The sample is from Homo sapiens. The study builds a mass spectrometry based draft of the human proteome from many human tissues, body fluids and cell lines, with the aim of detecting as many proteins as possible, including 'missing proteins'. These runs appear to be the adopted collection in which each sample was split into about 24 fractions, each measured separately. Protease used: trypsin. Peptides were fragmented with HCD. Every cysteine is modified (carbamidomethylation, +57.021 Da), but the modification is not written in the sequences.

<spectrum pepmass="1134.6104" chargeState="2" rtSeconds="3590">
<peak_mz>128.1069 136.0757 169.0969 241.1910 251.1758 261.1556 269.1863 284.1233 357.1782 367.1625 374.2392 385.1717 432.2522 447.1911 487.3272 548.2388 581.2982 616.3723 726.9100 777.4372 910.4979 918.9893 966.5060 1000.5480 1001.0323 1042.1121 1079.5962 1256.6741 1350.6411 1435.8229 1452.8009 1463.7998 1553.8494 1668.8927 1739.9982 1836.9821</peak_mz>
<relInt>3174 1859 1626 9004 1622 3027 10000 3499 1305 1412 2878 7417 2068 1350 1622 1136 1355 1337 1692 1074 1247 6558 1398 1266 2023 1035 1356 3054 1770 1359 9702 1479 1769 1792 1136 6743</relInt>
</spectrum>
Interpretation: [Acetyl]-LLYPADTPVGNDQLLEILNK - 0.99
Mods: acetylation on the N-terminus | Cleavages seen: 10 of 19 | Protein: Periostin (POSTN, Q15063) | Protein positions: 627-646 | Species: Homo sapiens | Residues whose order the peaks leave open: L1-L2, P4-A5, P8-V9, G10-L15, N19-K20
Fragment annotation: a1 128.1069 | imm. Y 136.0757 | internal-PA 169.0969 | a2 241.1910 | b2-H2O 251.1758 | y2 261.1556 | b2 269.1863 | internal-PAD 284.1233 | internal-DQL 357.1782 | y3 374.2392 | internal-PADT 385.1717 | b3 432.2522 | internal-YPAD 447.1911 | y4 487.3272 | internal-PADTPV 581.2982 | y5 616.3723 | y13^2+ 726.9100 | y14^2+ 777.4372 | y17^2+ 918.9893 | y11 1256.6741 | y13 1452.8009 | y14 1553.8494 | y15 1668.8927 | y17 1836.9821